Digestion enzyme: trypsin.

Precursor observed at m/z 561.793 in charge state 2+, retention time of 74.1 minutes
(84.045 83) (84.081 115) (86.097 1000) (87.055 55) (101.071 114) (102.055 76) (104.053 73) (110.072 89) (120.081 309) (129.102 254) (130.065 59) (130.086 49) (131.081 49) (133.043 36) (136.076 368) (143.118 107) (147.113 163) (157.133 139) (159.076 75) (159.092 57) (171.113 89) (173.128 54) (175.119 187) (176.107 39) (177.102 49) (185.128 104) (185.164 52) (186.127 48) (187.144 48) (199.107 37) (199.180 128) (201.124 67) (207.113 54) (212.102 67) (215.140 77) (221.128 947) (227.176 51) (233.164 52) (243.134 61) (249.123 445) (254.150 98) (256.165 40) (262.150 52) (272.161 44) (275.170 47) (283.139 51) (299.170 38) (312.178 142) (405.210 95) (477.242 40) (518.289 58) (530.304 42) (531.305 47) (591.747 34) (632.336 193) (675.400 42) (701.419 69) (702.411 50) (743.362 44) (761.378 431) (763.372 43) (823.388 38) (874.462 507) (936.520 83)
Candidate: TFIENLTER, probability 99%
Modified residues: none
Theoretical neutral mass: 1121.5717 Da
Share of listed intensity explained: 56%
Observed mass: 1121.571 Da
Order not shown by the fragments: T1-F2, T7-E8
Identified fragments: 84.045 = imm(E-18), 86.097 = imm(L/I), 87.055 = imm(N), 102.055 = imm(E), 120.081 = imm(F), 175.119 = y1, 187.144 = int. LT-28, 215.140 = int. LT, 221.128 = a2, 243.134 = int. IE, 249.123 = b2, 405.210 = y3, 518.289 = y4, 632.336 = y5, 743.362 = y6-18, 761.378 = y6, 874.462 = y7